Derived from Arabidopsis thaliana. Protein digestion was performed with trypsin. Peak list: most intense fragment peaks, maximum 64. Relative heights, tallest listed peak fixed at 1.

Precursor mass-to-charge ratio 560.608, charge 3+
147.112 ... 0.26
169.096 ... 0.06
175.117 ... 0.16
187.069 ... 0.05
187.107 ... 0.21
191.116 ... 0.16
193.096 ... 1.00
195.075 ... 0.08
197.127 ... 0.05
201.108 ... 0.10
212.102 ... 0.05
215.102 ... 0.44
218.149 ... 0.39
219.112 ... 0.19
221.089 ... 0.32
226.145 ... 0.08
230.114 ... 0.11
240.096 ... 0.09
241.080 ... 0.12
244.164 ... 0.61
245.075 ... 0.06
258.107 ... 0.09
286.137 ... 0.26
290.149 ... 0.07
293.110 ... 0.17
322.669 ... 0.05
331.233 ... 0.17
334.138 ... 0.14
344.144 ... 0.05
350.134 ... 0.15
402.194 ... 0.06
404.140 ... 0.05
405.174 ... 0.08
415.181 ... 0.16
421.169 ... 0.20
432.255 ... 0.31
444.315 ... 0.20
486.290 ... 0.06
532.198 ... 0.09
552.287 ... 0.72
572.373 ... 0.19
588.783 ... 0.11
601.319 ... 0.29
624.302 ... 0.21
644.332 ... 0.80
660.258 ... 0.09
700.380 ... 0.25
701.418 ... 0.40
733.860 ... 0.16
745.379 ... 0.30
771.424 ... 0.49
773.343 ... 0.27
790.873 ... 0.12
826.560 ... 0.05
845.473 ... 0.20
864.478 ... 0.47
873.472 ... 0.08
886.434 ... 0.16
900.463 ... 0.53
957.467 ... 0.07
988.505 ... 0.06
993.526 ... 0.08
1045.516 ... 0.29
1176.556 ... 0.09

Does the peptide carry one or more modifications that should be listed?
None to report.

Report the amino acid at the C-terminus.
R (arginine).

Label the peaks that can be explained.
mz,ion
175.117,y(1)
187.107,a(2)
215.102,b(2)
286.137,b(3)
290.149,int(AFA)
322.669,y(6)^2
334.138,int(DAF)
402.194,int(GDKT)
405.174,int(DAFA)
432.255,y(4)
588.783,y(11)^2
624.302,y(12)^2
644.332,y(6)
745.379,y(7)
790.873,y(15)^2
873.472,y(8)
988.505,y(9)
1045.516,y(10)
1176.556,y(11)

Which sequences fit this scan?
VDAFAMGDKTPDASVR
Reliability: 0.99
Next best: none close
Likely interfering peptide: GYEAVDEIPK, 2+, precursor 560.78. Ions: y(1) 147.112, b(2) 221.089, y(2) 244.164, b(3) 350.134, b(4) 421.169, y(4) 486.290, y(5) 601.319, y(6) 700.380, y(7) 771.424, y(8) 900.463